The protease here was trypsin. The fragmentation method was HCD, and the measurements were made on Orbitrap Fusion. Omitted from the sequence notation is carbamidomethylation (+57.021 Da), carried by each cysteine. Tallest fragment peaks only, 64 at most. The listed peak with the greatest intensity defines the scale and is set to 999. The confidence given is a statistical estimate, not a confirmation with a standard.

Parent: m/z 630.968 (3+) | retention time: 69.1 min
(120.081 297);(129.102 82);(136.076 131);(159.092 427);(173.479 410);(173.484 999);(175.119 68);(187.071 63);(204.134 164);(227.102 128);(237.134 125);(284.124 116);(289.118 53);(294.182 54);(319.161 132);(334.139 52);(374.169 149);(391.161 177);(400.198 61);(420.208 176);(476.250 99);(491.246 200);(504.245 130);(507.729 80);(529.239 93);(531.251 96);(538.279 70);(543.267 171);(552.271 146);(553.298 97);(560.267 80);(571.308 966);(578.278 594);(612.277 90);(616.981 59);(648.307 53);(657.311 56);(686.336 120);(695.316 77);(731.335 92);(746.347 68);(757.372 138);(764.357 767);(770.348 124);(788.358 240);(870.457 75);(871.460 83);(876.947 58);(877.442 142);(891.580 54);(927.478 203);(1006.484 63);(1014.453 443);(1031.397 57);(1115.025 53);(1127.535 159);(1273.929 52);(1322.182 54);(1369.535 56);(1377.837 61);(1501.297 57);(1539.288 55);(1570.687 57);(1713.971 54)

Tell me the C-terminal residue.
Residue: lysine (K).

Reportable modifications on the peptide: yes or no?
No reportable modification.

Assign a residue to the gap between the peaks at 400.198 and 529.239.
The step is 129.041; glutamate (E) has residue mass 129.043 and matches it.

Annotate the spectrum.
y(7) 764.36
y(6) 578.28
b(9) 1014.45
imm. W 159.09
b(7) 788.36
y(5) 491.25
y(4) 420.21
y(10)-H2O(2+) 543.27
y(2) 204.13
b(10) 1127.54
y(7)-NH3(2+) 374.17
y(10)(2+) 552.27
y(8) 877.44
y(3) 319.16
imm. Y 136.08
internal PE 227.10
b(2) 237.13
b(7)-H2O 770.35
internal GPE 284.12
b(4) 529.24
b(6) 731.34
b(5)-H2O 612.28
y(1)-H2O 129.10
b(9)(2+) 507.73
y(6)-H2O 560.27
y(14)(2+) 746.35
y(9) 1006.48
b(3) 400.20
b(11)(2+) 657.31
b(11)-H2O(2+) 648.31

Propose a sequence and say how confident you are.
{"VHYETTGPEIWSATDGK": "almost certain"}
Probable second peptide in the scan: DAFGLADPPTEK/2 at m/z 630.81, with b(2) 187.07, b(3) 334.14, b(4) 391.16, b(5) 504.25, y(5) 571.31, y(6) 686.34, y(7) 757.37, y(8) 870.46, y(9) 927.48